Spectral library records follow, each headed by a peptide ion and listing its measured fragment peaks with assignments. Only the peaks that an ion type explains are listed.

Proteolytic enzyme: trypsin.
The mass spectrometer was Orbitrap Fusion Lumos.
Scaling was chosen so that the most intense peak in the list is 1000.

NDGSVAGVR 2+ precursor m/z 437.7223
645.366: 1000 y7
402.245: 862 y4
501.313: 449 y5
230.077: 305 b2
331.208: 293 y3
588.345: 292 y6
760.394: 263 y8
175.119: 207 y1
202.082: 196 a2
270.071: 115 b3-NH3
385.218: 91 y4-NH3
213.050: 87 b2-NH3
314.182: 73 y3-NH3
742.380: 65 y8-H2O
356.119: 63 b4-H2O
357.103: 62 b4-NH3
158.092: 59 y1-NH3
287.098: 52 b3
627.358: 47 y7-H2O
257.161: 42 y2-NH3
374.130: 36 b4
212.066: 35 b2-H2O
628.343: 31 y7-NH3
228.134: 25 internal VAG
145.061: 13 internal GS
484.287: 12 y5-NH3
ID confidence: very strong

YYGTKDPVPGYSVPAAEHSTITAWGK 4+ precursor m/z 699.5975
1368.689: 1000 y13
1871.927: 349 y18
924.445: 303 b8
136.076: 280 imm Y
299.139: 207 a2
825.377: 178 b7
728.324: 155 b6
1000.520: 141 y9
155.081: 121 internal PG
863.459: 114 y8
1774.878: 113 y17
204.134: 107 y2
896.450: 94 a8
318.144: 87 internal PGY
710.313: 87 b6-H2O
390.214: 82 y3
405.176: 78 internal PGYS
402.198: 77 internal GTKD
1554.796: 75 y15
129.102: 67 y1-H2O
504.244: 59 internal PGYSV
562.299: 56 y5
327.133: 55 b2
734.383: 48 y14(2+)
159.091: 45 imm W
369.176: 45 internal PAAE
308.123: 39 internal GYS
906.440: 39 b8-H2O
290.113: 37 internal GYS-H2O
461.252: 35 y4
776.433: 35 y7
1200.588: 34 y11
440.253: 34 internal KDPV
859.425: 33 y16(2+)
1129.556: 33 y10
636.318: 29 y12(2+)
110.071: 29 imm H
ID confidence: very strong

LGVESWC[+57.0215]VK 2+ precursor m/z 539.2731
964.455: 1000 y8
808.362: 892 y6
679.321: 729 y5
406.211: 257 y3
171.113: 254 b2
907.434: 252 y7
790.355: 225 y6-H2O
592.289: 192 y4
129.102: 182 y1-H2O
147.113: 130 y1
201.123: 128 internal VE-CO
270.181: 99 b3
143.118: 94 a2
157.097: 93 internal GV
246.180: 88 y2
133.042: 80 imm C(cam)
229.117: 77 internal VE
434.146: 66 internal SWC[+57.0215]
130.085: 57 y1-NH3
159.091: 46 imm W
286.140: 32 internal GVE
ID confidence: very strong

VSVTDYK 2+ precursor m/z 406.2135
310.175: 1000 y2
712.350: 688 y6
159.113: 531 a2
526.250: 422 y4
187.107: 389 b2
147.113: 286 y1
625.318: 280 y5
129.102: 231 y1-H2O
425.202: 214 y3
136.075: 179 imm Y
403.182: 156 internal SVTD
316.150: 118 internal VTD
292.165: 115 y2-H2O
298.139: 101 internal VTD-H2O
217.081: 94 internal TD
130.086: 89 y1-NH3
694.337: 71 y6-H2O
508.240: 48 y4-H2O
169.097: 47 b2-H2O
380.145: 45 internal TDY
288.156: 36 internal SVT
607.309: 32 y5-H2O
268.166: 31 b3-H2O
201.123: 28 internal VT
270.144: 25 internal SVT-H2O
173.128: 22 internal VT-CO
183.112: 21 internal VT-H2O
408.178: 11 y3-NH3
199.071: 11 internal TD-H2O
101.107: 10 imm K
ID confidence: very strong